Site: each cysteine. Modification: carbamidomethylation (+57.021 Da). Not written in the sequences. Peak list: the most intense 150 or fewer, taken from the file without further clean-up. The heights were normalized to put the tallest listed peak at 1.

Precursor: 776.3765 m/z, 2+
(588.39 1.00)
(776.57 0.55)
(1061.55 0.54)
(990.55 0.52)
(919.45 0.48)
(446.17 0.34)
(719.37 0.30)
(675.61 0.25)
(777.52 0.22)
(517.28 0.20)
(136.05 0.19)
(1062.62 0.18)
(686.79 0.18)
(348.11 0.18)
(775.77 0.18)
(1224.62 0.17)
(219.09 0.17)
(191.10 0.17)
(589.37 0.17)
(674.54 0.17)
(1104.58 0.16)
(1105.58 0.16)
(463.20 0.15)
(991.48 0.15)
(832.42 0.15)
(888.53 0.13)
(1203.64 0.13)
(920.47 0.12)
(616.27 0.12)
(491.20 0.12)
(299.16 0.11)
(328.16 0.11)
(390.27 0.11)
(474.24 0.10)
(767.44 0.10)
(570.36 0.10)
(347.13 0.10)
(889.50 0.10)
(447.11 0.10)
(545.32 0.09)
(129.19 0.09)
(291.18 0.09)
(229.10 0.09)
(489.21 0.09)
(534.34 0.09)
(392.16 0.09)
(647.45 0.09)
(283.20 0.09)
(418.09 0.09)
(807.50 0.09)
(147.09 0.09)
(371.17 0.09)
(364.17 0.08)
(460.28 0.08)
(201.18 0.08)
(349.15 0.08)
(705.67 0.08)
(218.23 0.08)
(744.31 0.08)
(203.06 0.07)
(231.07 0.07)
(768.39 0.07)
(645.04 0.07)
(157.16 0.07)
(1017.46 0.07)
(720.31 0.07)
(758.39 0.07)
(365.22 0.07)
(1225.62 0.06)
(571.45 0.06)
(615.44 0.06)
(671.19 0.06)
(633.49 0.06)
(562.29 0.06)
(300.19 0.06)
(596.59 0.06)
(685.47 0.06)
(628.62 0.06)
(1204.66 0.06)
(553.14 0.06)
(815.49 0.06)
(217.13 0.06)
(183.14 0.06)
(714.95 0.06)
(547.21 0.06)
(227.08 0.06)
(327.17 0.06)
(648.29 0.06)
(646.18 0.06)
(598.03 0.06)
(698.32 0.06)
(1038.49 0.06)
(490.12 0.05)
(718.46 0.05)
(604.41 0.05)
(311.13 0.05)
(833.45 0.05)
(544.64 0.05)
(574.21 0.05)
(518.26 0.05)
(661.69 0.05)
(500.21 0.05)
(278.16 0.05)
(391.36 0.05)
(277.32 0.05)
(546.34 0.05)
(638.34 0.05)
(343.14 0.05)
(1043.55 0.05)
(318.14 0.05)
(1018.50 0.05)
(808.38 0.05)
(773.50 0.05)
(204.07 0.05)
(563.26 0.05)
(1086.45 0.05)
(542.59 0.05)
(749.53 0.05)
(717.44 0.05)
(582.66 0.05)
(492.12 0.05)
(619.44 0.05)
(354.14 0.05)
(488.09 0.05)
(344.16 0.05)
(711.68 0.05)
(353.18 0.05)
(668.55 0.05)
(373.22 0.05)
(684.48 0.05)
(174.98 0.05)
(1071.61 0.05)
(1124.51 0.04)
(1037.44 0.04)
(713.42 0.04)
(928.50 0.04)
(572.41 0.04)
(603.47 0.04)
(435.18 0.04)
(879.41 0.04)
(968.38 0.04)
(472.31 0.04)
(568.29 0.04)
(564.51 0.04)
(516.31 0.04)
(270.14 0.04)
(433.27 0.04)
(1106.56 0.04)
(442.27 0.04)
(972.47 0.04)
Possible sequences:
- VGGNYAASLMPGSEAK (confidence 0.98)
Molecular formula: C66H106N18O23S | Theoretical neutral mass: 1550.7399 Da | Precursor error: -0.9 ppm | Backbone bonds with an ion: 11 of 15 | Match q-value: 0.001 | Observed mass: 1550.738 Da | Residues whose order the peaks leave open: V1-G2, G3-N4, P11-S13
Peak identities:
147.09 → y1+
218.23 → y2+
347.13 → y3+
588.39 → y6+
719.37 → y7+
832.42 → y8+
919.45 → y9+
460.28 → y9++
990.55 → y10+
1061.55 → y11+
1224.62 → y12+
157.16 → b2+
328.16 → b4+
562.29 → b6+
201.18 → y2-NH3+
570.36 → y6-H2O+
972.47 → y10-H2O+
311.13 → b4-NH3+
545.32 → b6-NH3+
616.27 → b7-NH3+
463.20 → a5+
534.34 → a6+
129.19 → a2+ or y1-H2O+
474.24 → b5-NH3+ or y5-NH3+
491.20 → y5+ or b5+
767.44 → parent-H2O++
136.05 → Imm-Y
589.37 → y6+ M+1
920.47 → y9+ M+1
991.48 → y10+ M+1
1062.62 → y11+ M+1
1225.62 → y12+ M+1

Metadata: Proteins were subjected to digestion with trypsin. Acquired on Orbitrap Fusion with HCD. Low-resolution MS/MS; allow 0.5 m/z on fragment masses.